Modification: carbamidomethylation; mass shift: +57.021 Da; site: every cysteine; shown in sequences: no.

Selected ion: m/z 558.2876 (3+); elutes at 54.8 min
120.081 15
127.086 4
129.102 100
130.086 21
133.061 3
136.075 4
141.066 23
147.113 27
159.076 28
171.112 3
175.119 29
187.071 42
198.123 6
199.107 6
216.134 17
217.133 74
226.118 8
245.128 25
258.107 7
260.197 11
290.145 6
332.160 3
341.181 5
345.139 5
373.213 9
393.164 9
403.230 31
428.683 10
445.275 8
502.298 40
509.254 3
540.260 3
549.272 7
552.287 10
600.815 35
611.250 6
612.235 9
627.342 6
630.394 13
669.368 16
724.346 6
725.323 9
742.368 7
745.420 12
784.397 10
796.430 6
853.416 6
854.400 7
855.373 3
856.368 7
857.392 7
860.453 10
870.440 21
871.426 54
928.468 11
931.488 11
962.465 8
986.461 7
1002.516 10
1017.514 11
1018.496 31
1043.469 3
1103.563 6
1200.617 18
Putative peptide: GEASKPTAADN(+0.98)KVIDR - 99%
Modifications: deamidation on N11 | Formula: C69H117N21O27 | Theoretical neutral mass: 1671.8428 Da | Error: -1.1 ppm | Cleavages seen: 14 of 15 | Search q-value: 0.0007 | Measured neutral mass: 1671.841 Da
Ions assigned: a2 159.076; y1 175.119; b2 187.071; b3 258.107; y2 290.145; PTAA internal 341.181; b4 345.139; y6^2+ 373.213; y3 403.230; y4 502.298; y10^2+ 552.287; y11^2+ 600.815; y5 630.394; b8 742.368; y6 745.420; y7 860.453; y8 931.488; y9 1002.516; b11 1043.469; y10 1103.563; y11 1200.617

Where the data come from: The study covers Macaca mulatta and Rattus norvegicus. Recorded for this sample: material: dorsolateral prefrontal cortex; time: 19.5 years of age; age group: aged, low tau phosphorylation; extract: heat-stable fraction, total lysate (unenriched). The enzyme used for digestion was trypsin. For these measurements the instrument was Q Exactive.